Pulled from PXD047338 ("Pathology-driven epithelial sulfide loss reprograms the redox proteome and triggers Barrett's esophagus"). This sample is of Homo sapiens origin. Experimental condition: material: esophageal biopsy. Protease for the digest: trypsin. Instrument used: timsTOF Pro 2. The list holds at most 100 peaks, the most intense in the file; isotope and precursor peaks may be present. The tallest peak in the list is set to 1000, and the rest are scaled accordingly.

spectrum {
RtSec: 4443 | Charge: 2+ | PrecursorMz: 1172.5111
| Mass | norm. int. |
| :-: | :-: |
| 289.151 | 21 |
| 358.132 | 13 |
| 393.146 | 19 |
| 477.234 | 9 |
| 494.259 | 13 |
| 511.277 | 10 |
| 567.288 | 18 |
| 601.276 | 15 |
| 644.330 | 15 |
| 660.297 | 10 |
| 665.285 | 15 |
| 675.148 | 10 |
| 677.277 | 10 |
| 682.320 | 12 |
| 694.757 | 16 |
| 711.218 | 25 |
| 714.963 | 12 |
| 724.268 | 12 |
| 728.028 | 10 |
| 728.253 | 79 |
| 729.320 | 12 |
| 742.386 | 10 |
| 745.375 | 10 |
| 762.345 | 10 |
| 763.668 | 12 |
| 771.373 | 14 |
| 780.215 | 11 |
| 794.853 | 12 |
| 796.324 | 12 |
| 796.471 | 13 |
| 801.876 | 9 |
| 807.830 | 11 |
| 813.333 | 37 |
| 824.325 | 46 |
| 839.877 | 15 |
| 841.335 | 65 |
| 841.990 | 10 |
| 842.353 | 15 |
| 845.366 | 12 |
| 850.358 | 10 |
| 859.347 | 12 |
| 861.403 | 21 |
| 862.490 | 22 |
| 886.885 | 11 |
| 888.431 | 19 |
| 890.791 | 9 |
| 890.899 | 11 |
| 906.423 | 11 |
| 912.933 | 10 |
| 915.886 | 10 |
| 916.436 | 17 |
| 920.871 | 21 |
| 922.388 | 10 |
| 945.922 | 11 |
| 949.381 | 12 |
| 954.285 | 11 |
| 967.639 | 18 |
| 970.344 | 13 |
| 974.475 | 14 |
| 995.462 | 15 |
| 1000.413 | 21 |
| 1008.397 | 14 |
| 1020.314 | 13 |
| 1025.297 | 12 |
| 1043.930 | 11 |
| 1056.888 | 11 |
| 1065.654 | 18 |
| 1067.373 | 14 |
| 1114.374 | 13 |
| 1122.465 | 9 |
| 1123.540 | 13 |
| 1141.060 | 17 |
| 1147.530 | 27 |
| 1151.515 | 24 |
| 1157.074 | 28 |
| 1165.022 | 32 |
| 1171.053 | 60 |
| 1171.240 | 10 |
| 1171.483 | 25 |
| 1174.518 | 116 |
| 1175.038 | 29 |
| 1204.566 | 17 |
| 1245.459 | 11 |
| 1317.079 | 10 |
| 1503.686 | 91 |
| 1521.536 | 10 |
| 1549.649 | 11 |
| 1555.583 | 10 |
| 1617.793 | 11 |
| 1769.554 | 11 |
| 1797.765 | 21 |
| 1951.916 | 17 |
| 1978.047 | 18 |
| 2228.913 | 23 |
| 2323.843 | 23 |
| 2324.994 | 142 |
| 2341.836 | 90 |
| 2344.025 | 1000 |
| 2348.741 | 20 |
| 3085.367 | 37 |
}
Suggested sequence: NDYATM(diox)LPDSTEIDQDTINR (40%)
Precursor neutral mass: 2343.008 Da
Fragment ions: {"861.403": "y7", "974.475": "y8", "1204.566": "y10", "1503.686": "y13", "1951.916": "y17", "393.146": "b3", "728.253": "b6", "841.335": "b7", "711.218": "b6-NH3", "824.325": "b7-NH3", "2344.025": "parent"}